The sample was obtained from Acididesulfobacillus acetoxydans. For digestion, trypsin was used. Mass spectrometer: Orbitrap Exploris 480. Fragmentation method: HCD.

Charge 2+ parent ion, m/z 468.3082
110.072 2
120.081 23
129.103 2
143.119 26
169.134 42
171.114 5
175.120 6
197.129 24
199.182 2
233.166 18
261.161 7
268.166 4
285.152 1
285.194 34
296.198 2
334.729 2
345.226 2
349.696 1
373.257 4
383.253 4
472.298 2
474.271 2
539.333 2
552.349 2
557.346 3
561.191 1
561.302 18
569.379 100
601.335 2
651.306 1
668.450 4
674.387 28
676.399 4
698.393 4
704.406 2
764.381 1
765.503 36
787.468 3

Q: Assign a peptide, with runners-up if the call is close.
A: GIPVPVVVR
Est. probability: 0.99
Alternatives: none

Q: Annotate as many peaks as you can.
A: 143.119 = a2, 169.134 = int. PV-CO, 171.114 = b2, 175.120 = y1, 197.129 = int. PV, 268.166 = b3, 285.194 = y5²⁺, 296.198 = int. VPV, 334.729 = y6²⁺, 373.257 = y3, 383.253 = y7²⁺, 552.349 = y5-NH3, 569.379 = y5, 668.450 = y6, 765.503 = y7
Apparently also in the isolation window: FLISEAVR [z=2] - 261.161 = b2, 345.226 = y3, 474.271 = y4, 561.302 = y5, 674.387 = y6, 787.468 = y7